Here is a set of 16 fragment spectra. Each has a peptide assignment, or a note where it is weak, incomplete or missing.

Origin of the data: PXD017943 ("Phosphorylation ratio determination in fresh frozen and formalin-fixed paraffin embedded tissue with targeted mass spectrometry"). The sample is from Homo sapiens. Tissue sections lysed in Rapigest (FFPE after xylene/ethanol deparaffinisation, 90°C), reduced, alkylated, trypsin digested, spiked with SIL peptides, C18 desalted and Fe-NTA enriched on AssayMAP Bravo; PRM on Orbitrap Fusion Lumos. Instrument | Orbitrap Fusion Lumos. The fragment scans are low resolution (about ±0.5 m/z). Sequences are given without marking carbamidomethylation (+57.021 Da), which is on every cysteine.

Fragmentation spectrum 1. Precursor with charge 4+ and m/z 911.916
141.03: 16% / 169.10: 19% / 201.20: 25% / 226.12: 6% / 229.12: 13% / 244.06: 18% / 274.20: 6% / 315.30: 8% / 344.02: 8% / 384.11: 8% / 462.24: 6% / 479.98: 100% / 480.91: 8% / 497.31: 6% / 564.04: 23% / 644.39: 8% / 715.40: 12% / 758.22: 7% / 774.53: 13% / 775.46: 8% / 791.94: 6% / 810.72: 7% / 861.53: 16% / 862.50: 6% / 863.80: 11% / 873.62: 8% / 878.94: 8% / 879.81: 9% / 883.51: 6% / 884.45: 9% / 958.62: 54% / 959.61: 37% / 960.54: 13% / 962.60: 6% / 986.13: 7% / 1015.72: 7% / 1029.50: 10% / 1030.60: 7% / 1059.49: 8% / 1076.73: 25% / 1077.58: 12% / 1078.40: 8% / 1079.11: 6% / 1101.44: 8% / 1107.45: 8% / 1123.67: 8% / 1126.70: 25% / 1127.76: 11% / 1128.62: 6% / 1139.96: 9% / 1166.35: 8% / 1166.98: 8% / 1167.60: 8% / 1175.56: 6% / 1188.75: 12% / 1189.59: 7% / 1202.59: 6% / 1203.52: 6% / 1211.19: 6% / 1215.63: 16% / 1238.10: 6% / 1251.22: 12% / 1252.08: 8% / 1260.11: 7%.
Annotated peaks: 201.20 a2, 226.12 y2-H2O, 229.12 b2, 315.30 y3, 462.24 y4, 479.98 y9^2+, 564.04 y11^2+, 774.53 y7, 775.46 y7 isotope, 861.53 y8, 862.50 y8 isotope, 958.62 y9, 959.61 y9 isotope, 1059.49 b9, 1076.73 b20-H3PO4^2+, 1101.44 y31^3+, 1126.70 y11, 1127.76 y11 isotope, 1139.96 y32^3+, 1166.98 b33^3+, 1175.56 b22-H3PO4^2+, 1211.19 b23-H3PO4^2+, 1215.63 b22-H2O^2+, 1251.22 b23-H2O^2+
Top candidate: VEDATEREEEGDEGGQTHLS(+79.97)PTAPAPSAQLFAPK, probability 0.85; alternatively VEDATEREEEGDEGGQT(+79.97)HLSPTAPAPSAQLFAPK, probability 0.10
These differ only in where the modification sits.
Mods: phosphorylation on S20 | Backbone bonds with an ion: 10 of 33

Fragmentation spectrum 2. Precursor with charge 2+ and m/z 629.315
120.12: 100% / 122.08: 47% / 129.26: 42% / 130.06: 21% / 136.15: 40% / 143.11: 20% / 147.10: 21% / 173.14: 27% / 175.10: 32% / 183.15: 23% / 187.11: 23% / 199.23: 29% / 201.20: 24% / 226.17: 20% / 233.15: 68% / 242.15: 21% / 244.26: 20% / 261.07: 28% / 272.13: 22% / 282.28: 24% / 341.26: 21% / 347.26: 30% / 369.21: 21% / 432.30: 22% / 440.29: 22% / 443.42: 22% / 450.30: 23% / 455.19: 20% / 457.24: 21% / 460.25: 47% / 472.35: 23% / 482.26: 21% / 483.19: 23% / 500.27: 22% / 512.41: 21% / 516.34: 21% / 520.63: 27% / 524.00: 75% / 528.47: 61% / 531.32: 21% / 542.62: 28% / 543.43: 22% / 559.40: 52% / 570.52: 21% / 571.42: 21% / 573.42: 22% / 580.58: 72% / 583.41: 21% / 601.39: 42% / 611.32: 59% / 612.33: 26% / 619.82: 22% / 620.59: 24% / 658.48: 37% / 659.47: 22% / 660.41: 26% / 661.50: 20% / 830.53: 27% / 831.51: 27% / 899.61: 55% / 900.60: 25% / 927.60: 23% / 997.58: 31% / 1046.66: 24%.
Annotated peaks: 120.12 F immonium, 175.10 y1, 233.15 a2, 261.07 b2, 347.26 y3, 450.30 y9-H3PO4^2+, 457.24 a4, 460.25 y4, 524.00 y10-H3PO4^2+, 559.40 y5, 580.58 parent-H3PO4^2+, 601.39 b6-H3PO4, 620.59 parent-H2O^2+, 658.48 y6, 830.53 y8, 899.61 y9-H3PO4, 900.60 y9-H3PO4 isotope, 997.58 y9, 1046.66 y10-H3PO4
Top candidate: LFS(+79.97)GDVVLTAR, probability 0.99
Mods: phosphorylation on S3 | Backbone bonds with an ion: 7 of 10

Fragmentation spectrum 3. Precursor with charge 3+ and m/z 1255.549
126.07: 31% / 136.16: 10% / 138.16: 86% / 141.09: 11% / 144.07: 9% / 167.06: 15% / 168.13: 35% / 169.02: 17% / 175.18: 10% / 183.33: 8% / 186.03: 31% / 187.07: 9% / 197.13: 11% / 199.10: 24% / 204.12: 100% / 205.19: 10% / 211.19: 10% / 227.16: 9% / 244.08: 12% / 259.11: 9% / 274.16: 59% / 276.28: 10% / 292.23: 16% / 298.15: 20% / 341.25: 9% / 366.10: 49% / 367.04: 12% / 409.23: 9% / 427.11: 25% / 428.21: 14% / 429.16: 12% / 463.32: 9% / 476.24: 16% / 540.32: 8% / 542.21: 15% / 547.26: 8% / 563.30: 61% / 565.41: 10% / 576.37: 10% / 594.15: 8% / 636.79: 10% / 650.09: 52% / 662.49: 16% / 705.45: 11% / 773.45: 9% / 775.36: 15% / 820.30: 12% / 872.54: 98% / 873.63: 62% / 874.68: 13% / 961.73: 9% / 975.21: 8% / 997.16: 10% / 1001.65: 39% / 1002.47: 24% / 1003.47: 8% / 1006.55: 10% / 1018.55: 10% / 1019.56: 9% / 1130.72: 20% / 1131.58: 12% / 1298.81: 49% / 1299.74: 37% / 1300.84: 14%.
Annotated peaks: -
Top candidate: not identified

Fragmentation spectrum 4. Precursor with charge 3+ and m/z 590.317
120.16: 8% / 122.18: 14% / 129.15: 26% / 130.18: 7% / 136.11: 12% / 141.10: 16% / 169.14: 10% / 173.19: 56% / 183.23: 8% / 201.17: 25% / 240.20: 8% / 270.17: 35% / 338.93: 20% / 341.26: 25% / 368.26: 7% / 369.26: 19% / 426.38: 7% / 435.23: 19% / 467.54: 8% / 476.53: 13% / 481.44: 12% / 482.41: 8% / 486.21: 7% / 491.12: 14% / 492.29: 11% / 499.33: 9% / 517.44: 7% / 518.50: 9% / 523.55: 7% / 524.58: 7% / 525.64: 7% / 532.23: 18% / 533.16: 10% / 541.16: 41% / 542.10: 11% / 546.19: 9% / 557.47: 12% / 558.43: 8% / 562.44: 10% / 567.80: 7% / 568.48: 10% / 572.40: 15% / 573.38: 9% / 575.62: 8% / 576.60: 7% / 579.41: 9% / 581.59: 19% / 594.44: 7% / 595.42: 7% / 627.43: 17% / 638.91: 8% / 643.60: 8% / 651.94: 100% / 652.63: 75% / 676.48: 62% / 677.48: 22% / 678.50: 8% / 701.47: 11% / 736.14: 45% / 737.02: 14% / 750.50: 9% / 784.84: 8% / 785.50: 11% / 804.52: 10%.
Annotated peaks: 173.19 a2, 183.23 b2-H2O, 201.17 b2, 270.17 b3-H3PO4, 338.93 y6^2+, 369.26 b4-H3PO4, 435.23 y13^3+, 532.23 y10^2+, 546.19 b5-H2O, 567.80 y11^2+, 579.41 y5, 594.44 y12-H2O^2+, 651.94 y13^2+, 676.48 y6, 677.48 y6 isotope, 701.47 y14^2+, 736.14 y15-H3PO4^2+, 784.84 y15^2+, 804.52 y7
Top candidate: SLS(+79.97)VPAASTAKPPPLPR, probability 0.95
Mods: phosphorylation on S3 | Backbone bonds with an ion: 8 of 16

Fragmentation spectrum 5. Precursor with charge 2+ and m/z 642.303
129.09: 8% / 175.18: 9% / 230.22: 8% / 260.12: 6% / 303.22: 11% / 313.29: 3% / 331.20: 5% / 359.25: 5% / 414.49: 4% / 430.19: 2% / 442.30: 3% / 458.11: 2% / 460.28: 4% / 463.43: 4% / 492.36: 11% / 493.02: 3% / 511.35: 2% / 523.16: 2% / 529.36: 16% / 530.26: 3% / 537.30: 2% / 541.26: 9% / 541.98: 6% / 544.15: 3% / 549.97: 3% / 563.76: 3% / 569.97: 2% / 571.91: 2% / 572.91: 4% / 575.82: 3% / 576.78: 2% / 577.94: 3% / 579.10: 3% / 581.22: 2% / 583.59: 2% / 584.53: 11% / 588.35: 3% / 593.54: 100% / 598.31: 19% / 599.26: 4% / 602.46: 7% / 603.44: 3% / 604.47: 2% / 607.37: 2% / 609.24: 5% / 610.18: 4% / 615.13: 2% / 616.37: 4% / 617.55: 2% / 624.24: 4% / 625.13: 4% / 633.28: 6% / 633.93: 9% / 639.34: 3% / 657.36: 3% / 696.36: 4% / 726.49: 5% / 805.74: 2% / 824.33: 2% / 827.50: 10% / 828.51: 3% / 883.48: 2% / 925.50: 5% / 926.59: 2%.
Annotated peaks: -
Top candidate: unidentified

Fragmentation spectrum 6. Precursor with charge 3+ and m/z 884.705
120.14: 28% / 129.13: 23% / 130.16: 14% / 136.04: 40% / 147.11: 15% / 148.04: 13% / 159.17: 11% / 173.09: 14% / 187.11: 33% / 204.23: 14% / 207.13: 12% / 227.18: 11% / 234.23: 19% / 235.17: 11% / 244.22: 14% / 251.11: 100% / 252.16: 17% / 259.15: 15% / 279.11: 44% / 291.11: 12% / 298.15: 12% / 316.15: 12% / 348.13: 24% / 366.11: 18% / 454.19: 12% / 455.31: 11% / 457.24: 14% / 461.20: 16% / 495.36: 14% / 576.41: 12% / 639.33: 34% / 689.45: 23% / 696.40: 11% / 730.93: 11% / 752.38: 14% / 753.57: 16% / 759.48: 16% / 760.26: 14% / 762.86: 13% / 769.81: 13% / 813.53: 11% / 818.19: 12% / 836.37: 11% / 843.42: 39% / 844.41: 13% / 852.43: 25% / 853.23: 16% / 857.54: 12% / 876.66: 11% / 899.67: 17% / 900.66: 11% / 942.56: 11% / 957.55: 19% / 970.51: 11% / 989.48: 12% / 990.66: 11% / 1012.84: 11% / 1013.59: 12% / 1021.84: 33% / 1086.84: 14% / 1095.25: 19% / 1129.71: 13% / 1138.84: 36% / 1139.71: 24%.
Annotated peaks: 120.14 F immonium, 129.13 y1-H2O, 136.04 Y immonium, 147.11 y1, 234.23 y2, 251.11 a2, 279.11 b2, 348.13 b3-H2O, 366.11 b3, 461.20 y4, 495.36 y8^2+, 576.41 y5, 689.45 y6, 852.43 y7, 853.23 y7 isotope, 899.67 y15-H3PO4^2+, 989.48 y8, 1095.25 y18-H3PO4^2+, 1138.84 y19-H3PO4^2+
Top candidate: DYSFEDLCHTIS(+79.97)DHYLDNLSK, probability 0.60; alternatively DYSFEDLCHT(+79.97)ISDHYLDNLSK, probability 0.35
These differ only in where the modification sits.

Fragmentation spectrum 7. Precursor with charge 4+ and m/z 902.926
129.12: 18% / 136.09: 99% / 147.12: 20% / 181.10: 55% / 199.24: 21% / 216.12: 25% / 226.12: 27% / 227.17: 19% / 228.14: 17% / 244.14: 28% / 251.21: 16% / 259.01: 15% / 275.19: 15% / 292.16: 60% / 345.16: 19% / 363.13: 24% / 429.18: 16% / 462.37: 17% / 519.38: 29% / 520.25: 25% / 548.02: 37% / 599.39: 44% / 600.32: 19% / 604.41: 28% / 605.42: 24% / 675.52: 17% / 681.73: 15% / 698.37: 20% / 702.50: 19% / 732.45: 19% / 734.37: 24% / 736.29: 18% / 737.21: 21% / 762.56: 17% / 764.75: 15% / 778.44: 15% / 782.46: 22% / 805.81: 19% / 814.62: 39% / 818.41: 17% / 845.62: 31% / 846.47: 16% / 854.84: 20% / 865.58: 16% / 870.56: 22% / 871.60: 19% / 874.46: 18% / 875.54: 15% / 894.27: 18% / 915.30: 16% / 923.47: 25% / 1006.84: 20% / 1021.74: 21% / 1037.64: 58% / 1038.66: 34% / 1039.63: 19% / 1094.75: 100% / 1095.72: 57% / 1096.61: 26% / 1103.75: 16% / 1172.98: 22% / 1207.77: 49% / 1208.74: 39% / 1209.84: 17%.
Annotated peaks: -
Top candidate: no reliable match

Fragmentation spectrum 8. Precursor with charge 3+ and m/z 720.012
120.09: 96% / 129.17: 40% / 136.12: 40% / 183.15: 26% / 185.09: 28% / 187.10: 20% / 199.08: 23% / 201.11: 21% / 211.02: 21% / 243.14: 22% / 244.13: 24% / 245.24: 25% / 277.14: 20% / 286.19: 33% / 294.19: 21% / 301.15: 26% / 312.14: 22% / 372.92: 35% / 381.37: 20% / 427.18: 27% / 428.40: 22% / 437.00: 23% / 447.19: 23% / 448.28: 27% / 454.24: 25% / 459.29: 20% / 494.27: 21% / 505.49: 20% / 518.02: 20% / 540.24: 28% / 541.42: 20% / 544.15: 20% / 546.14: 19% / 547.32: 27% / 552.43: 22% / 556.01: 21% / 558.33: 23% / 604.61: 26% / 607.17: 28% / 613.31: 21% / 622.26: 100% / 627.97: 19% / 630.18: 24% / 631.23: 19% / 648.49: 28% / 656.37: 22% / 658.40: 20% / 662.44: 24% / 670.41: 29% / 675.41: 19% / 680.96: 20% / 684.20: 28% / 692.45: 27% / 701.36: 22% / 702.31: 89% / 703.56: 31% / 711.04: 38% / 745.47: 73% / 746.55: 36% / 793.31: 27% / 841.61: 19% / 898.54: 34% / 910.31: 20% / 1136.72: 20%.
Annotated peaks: 129.17 a1 or y1-H2O, 136.12 Y immonium, 244.13 y2, 286.19 b2, 454.24 b4-H3PO4, 494.27 b9^2+, 558.33 b11^2+, 613.31 b12-H2O^2+, 622.26 b12^2+ or b6-H3PO4, 702.31 b6-H2O, 711.04 y13-H2O^2+
Top candidate: REVS(+79.97)PAPAVAGQS(+79.97)KGYRPK, probability 0.95
Mods: phosphorylation on S4 and phosphorylation on S13 | Backbone bonds with an ion: 4 of 18

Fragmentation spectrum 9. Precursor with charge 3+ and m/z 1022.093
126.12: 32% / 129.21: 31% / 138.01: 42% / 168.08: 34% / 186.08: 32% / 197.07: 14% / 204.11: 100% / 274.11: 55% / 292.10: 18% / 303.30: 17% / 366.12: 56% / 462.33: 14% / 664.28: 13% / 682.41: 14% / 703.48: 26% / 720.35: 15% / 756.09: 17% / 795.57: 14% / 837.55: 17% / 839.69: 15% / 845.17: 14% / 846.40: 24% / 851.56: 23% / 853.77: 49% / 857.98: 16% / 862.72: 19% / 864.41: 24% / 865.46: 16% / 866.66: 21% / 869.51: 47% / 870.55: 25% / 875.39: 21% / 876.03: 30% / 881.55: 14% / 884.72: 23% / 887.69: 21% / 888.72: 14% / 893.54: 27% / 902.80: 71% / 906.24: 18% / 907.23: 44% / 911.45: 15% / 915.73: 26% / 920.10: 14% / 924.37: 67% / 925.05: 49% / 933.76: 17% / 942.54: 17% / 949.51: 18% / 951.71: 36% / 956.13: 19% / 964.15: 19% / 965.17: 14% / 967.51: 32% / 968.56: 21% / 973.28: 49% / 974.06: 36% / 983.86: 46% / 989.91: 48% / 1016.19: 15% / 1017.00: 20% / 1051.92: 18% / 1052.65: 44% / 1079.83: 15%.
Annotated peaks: -
Top candidate: not identified

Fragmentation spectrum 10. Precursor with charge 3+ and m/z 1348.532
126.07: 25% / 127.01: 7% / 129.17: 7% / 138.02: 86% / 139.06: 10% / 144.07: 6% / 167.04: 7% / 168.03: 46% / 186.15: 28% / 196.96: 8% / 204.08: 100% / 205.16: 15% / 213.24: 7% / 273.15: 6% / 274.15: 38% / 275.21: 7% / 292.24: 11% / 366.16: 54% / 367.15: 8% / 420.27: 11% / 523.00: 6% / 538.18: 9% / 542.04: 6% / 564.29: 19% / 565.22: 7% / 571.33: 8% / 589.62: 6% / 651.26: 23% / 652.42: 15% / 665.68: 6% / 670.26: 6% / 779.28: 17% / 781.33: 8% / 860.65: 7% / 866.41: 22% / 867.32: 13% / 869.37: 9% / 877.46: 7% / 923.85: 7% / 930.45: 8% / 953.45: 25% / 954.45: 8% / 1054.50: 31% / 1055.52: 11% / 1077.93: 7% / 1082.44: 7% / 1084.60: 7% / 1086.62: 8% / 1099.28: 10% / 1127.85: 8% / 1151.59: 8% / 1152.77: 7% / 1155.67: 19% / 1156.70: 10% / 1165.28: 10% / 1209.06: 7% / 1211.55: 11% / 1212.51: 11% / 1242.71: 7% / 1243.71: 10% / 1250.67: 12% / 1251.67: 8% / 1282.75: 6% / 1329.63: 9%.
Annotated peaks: -
Top candidate: none found

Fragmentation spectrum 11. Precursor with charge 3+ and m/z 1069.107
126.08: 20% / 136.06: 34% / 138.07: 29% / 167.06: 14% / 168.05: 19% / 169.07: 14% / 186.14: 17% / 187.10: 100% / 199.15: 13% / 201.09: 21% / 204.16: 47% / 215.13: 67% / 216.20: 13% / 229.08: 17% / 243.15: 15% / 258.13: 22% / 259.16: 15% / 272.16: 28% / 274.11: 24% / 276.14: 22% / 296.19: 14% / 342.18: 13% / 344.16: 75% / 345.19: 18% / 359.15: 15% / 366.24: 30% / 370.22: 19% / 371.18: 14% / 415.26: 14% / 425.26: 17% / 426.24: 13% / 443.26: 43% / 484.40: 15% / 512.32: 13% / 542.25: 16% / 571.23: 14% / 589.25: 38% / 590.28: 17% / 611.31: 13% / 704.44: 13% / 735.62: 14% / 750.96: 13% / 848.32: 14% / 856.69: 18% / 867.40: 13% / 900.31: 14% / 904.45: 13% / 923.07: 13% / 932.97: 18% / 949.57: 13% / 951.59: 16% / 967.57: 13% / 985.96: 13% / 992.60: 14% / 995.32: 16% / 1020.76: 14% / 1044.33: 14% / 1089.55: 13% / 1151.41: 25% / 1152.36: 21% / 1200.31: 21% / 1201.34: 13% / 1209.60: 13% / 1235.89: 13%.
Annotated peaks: 136.06 Y immonium, 187.10 a2, 215.13 b2, 258.13 y2-H2O, 276.14 y2, 344.16 b3, 415.26 a4, 425.26 b4-H2O, 443.26 b4, 542.25 b5, 571.23 y5-H2O, 589.25 y5, 590.28 y5 isotope, 611.31 b6-H3PO4, 900.31 y16-H3PO4^2+, 949.57 y16^2+ or b19-H3PO4^2+, 1200.31 y21^2+ or y22-H3PO4^2+, 1209.60 y10-H3PO4
Top candidate: TLEVVS(+79.97)PSQSVTGS(+79.97)AGHTPYYQS(+79.97)PTDEK, probability 0.65; alternatively TLEVVS(+79.97)PSQSVTGS(+79.97)AGHT(+79.97)PYYQSPTDEK, probability 0.15
These differ only in where the modification sits.

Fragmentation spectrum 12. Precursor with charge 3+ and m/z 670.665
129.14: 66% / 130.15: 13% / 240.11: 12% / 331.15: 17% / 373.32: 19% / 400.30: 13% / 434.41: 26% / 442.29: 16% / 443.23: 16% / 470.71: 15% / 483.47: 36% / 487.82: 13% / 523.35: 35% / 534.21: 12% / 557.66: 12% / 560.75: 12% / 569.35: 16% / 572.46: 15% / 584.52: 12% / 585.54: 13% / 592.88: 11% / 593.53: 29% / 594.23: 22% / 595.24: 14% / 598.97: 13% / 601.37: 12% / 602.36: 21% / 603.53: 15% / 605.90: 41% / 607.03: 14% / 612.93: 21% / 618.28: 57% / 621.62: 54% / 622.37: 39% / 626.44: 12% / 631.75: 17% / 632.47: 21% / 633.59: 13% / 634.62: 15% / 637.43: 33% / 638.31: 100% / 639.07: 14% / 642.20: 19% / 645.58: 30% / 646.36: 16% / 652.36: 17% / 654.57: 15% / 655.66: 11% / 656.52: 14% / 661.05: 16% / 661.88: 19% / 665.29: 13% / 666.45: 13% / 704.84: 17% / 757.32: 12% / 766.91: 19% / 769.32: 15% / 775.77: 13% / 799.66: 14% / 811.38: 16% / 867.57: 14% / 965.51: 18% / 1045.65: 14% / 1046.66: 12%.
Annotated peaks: 129.14 y1-H2O, 331.15 y3, 400.30 y4-H3PO4, 483.47 y9^2+, 487.82 b8^2+, 523.35 b9^2+, 622.37 b17^3+, 626.44 y5, 634.62 y13-H3PO4^2+, 638.31 parent-H3PO4^3+, 645.58 b5, 656.52 y6-H3PO4, 757.32 b14^2+, 811.38 y7, 965.51 y9, 1045.65 b9, 1046.66 b9 isotope
Top candidate: LKEHHTVEAPGGQKS(+79.97)PSK, probability 0.95
Mods: phosphorylation on S15 | Backbone bonds with an ion: 8 of 17

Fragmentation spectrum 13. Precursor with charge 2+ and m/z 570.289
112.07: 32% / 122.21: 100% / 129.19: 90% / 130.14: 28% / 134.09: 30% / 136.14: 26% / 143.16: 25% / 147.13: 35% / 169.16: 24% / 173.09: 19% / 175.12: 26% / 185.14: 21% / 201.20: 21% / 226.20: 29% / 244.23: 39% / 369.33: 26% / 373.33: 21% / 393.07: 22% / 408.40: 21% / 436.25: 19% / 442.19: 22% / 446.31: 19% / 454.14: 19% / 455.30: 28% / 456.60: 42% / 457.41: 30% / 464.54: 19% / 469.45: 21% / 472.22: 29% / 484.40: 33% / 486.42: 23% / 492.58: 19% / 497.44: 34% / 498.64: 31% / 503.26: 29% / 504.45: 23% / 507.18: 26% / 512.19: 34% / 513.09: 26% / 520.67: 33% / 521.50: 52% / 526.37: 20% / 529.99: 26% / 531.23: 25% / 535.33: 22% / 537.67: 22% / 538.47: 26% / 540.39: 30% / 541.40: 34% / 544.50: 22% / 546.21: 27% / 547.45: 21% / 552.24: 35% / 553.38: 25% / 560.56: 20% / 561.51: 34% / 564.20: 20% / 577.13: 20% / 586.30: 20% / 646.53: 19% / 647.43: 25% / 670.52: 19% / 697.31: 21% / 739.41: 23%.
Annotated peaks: 129.19 y1-H2O, 147.13 y1, 226.20 b2-H2O, 244.23 b2, 521.50 parent-H3PO4^2+, 561.51 parent-H2O^2+, 739.41 b7
Top candidate: QDIVLLGSS(+79.97)K, probability 0.60; alternatively QDIVLLGS(+79.97)SK, probability 0.35
These differ only in where the modification sits.

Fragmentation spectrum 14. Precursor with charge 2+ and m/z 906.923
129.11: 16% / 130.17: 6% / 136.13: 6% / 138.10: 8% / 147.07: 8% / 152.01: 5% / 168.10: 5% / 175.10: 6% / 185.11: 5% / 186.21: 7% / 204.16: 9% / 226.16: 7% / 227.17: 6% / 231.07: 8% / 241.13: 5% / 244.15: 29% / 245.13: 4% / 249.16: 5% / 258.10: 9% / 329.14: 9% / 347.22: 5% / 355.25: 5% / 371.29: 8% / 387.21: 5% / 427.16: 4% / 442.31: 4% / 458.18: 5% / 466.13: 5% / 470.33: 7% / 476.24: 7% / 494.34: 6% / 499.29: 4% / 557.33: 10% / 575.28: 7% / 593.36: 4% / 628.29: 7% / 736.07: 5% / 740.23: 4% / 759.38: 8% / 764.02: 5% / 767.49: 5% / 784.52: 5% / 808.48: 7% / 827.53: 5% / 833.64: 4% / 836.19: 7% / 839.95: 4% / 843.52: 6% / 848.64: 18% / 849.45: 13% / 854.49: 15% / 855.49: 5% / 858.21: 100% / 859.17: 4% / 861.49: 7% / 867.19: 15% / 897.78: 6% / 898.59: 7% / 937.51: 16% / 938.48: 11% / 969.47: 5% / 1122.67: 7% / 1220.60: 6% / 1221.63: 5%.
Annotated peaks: 129.11 y1-H2O, 147.07 y1, 226.16 y2-H2O, 244.15 y2, 258.10 b3-H2O, 329.14 b4-H2O, 347.22 b4, 355.25 y3-H2O, 470.33 y4, 476.24 b5-H2O, 494.34 b5, 557.33 y5, 575.28 b6-H2O, 593.36 b6, 628.29 y6, 764.02 y15-H3PO4^2+, 854.49 y8, 855.49 y8 isotope, 858.21 parent-H3PO4^2+, 861.49 b9-H3PO4, 937.51 y9-H3PO4, 938.48 y9-H3PO4 isotope, 1122.67 y11-H3PO4, 1220.60 y11
Top candidate: TSSAFVGKT(+79.97)PEASPEPK, probability 0.99
Mods: phosphorylation on T9 | Backbone bonds with an ion: 9 of 16

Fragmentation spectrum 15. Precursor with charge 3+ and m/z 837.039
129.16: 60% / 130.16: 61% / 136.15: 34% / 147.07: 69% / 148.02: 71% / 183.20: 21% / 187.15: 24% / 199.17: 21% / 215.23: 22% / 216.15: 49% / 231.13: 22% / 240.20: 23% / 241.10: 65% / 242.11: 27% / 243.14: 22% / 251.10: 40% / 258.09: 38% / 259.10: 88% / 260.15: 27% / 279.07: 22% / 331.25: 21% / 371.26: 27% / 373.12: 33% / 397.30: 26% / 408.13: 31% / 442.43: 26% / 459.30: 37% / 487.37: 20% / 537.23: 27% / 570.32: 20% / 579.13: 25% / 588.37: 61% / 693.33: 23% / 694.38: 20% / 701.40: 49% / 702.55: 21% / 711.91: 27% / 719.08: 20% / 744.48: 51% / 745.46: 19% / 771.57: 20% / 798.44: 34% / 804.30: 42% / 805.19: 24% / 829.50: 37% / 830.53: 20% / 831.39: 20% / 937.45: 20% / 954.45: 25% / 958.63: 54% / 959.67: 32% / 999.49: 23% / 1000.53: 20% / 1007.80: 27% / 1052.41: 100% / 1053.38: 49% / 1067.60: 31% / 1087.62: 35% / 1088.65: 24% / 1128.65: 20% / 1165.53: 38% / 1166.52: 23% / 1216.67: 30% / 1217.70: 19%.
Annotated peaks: 129.16 y1-H2O, 147.07 y1, 331.25 y3, 459.30 y4, 570.32 y5-H2O, 588.37 y5, 693.33 b7, 701.40 y6, 702.55 y6 isotope, 711.91 b13^2+, 829.50 y7, 830.53 y7 isotope, 831.39 parent-H2O^3+, 937.45 b9, 954.45 b10-H3PO4, 958.63 y8, 959.67 y8 isotope, 1052.41 b10, 1053.38 b10 isotope, 1087.62 y9, 1088.65 y9 isotope, 1128.65 y19^2+, 1165.53 b11, 1166.52 b11 isotope, 1216.67 y10, 1217.70 y10 isotope
Top candidate: VPGQGS(+79.97)SEDDLQEEEQIEQAIK, probability 0.50; alternatively VPGQGSS(+79.97)EDDLQEEEQIEQAIK, probability 0.45
These differ only in where the modification sits.

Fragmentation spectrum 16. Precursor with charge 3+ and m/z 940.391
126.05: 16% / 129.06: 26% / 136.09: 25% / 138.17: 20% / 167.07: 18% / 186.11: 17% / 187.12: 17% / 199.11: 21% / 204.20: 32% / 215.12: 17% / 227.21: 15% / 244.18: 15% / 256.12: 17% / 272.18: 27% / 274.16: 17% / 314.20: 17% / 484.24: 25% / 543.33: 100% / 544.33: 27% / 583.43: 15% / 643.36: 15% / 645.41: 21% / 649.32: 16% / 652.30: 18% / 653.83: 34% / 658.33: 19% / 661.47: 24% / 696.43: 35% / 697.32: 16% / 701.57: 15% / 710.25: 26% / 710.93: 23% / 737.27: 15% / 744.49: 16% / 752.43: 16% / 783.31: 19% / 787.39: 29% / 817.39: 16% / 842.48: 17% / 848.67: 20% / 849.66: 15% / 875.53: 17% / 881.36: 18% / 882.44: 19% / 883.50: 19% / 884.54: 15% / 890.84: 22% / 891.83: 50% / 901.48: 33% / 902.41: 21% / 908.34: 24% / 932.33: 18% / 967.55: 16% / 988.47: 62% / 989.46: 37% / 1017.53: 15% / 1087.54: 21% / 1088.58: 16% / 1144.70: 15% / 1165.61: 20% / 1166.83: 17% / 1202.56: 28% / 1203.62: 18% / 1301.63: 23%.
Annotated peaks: 136.09 Y immonium, 272.18 y2, 543.33 y5, 544.33 y5 isotope, 649.32 b6-H3PO4, 653.83 b11^2+, 658.33 y6, 661.47 b12-H3PO4^2+, 710.25 b12^2+, 787.39 y7, 901.48 y8, 902.41 y8 isotope, 988.47 y9, 989.46 y9 isotope, 1087.54 y10, 1088.58 y10 isotope, 1202.56 y11, 1203.62 y11 isotope, 1301.63 y12
Top candidate: YDS(+79.97)DGEKSDDNLVVDVSNEDPSSPR, probability 0.75; alternatively YDSDGEKS(+79.97)DDNLVVDVSNEDPSSPR, probability 0.25
These differ only in where the modification sits.